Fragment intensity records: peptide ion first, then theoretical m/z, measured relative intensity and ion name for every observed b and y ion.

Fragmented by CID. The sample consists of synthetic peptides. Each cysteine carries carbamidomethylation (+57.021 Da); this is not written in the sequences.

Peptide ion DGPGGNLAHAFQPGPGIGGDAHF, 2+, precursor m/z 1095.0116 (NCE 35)
374.18	3	y_3
546.23	1	y_5
603.25	9	y_6
611.28	1	b_7
682.32	2	b_8
716.34	1	y_7
773.36	2	y_8
819.37	11	b_9
846.42	1	y_17 2+
870.41	11	y_9
890.41	12	b_10
903.44	2	y_18 2+
927.43	5	y_10
931.95	3	y_19 2+
943.94	1	b_21 2+
960.46	3	y_20 2+
1008.99	11	y_21 2+
1012.47	22	b_22 2+
1024.48	92	y_11
1037.48	100	b_11
1152.54	2	y_12
1165.54	59	b_12
1262.59	2	b_13
1299.61	11	y_13
1319.61	7	b_14
1370.65	14	y_14
1473.69	1	b_16
1507.71	15	y_15
1578.74	6	y_16
1586.77	9	b_17
1643.79	2	b_18
1691.83	2	y_17
1700.81	3	b_19
1815.84	9	b_20
1886.88	3	b_21

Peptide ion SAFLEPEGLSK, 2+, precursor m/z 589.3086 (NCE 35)
234.14	7	y_2
306.14	28	b_3
404.25	3	y_4
419.23	22	b_4
510.27	100	y_9 2+
533.29	1	y_5
545.79	2	y_10 2+
548.27	46	b_5
630.35	98	y_6
759.39	71	y_7
774.37	2	b_7
872.47	43	y_8
944.47	13	b_9
1019.54	13	y_9
1031.50	2	b_10

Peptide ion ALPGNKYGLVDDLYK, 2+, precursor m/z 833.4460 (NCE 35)
423.26	2	y_3
538.29	4	y_4
653.31	2	y_5
664.35	1	y_11 2+
741.39	100	y_13 2+
744.40	2	b_7
752.38	2	y_6
797.93	2	y_14 2+
801.43	1	b_8
922.49	6	y_8
1085.55	8	y_9
1128.60	2	b_11
1213.65	2	y_10
1243.63	2	b_12
1356.72	1	b_13
1481.76	2	y_13

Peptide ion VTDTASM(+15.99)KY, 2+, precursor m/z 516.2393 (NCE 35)
182.08	56	y_1
201.12	22	b_2
308.14	3	y_5 2+
310.18	8	y_2
417.20	56	b_4
425.70	89	b_8 2+
457.21	22	y_3
466.71	19	y_8 2+
488.24	19	b_5
544.24	25	y_4
615.28	19	y_5
716.33	11	y_6
722.30	8	b_7
831.36	64	y_7
850.40	100	b_8
932.40	6	y_8

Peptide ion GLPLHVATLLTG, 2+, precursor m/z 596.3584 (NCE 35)
177.09	6	y_2
290.17	15	y_3
403.26	4	y_4
451.78	10	b_9 2+
504.30	6	y_5
508.32	30	b_10 2+
511.31	43	y_10 2+
518.31	4	b_5
558.84	100	b_11 2+
575.34	4	y_6
617.38	4	b_6
674.41	2	y_7
688.41	11	b_7
789.46	11	b_8
811.47	2	y_8
902.55	49	b_9
1015.63	49	b_10
1021.60	5	y_10

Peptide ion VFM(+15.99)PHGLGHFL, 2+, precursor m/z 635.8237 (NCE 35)
247.14	7	b_2
279.17	10	y_2
390.71	26	y_7 2+
394.18	21	b_3
416.23	4	y_3
439.24	7	y_8 2+
473.25	10	y_4
491.23	1	b_4
496.74	30	b_9 2+
512.76	36	y_9 2+
570.28	100	b_10 2+
586.33	27	y_5
628.29	8	b_5
643.36	9	y_6
685.31	3	b_6
780.42	9	y_7
798.40	10	b_7
855.42	4	b_8
877.47	93	y_8
992.48	16	b_9
1024.50	8	y_9

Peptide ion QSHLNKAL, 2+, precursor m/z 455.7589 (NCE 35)
132.10	2	y_1
203.14	23	y_2
216.10	6	b_2
223.14	1	y_4 2+
331.23	11	y_3
348.21	100	y_6 2+
353.16	13	b_3
354.69	20	b_6 2+
390.21	89	b_7 2+
391.73	18	y_7 2+
445.28	26	y_4
466.24	4	b_4
558.36	18	y_5
580.28	13	b_5
695.42	18	y_6
708.38	22	b_6
779.42	2	b_7
782.45	2	y_7